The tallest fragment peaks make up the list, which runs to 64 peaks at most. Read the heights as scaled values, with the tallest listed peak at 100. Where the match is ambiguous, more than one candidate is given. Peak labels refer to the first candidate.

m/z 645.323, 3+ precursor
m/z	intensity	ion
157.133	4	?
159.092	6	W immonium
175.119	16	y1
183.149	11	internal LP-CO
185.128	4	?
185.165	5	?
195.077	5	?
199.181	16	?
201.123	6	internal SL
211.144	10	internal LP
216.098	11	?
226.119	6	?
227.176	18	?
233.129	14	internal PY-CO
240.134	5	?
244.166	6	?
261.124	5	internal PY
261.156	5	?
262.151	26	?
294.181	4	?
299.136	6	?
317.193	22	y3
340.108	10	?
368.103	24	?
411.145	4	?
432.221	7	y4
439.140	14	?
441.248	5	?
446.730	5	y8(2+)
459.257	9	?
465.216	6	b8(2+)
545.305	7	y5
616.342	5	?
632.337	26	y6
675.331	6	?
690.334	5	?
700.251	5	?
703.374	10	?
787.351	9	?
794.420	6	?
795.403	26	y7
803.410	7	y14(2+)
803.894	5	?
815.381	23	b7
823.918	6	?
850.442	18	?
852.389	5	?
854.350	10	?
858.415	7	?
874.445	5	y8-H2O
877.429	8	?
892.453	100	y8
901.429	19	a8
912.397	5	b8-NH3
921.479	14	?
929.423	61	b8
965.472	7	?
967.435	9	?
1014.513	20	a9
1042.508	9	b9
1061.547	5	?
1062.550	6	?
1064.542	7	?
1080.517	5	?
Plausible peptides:
1. AAWRESNNLPYSLDAAR (99%)
Modified residues: none; Elemental formula: C84H128N26O27; Theoretical neutral mass: 1932.9442 Da; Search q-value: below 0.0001; Observed mass: 1932.947 Da; Residues the ladder does not order: A1-W3, R4-N7

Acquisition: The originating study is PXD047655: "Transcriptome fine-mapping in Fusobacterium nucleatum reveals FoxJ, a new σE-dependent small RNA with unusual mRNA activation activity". The biological source of the sample is Fusobacterium nucleatum subsp. nucleatum ATCC 23726. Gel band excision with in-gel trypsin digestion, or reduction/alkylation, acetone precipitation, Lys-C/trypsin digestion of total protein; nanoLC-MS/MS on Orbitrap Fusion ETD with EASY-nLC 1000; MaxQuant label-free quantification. Experimental condition: strain: ATCC 23726; material: cells; genome: NZ_CP028109.1. Proteolysis was carried out with trypsin. The measurements used Orbitrap Fusion as the mass spectrometer and HCD for fragmentation.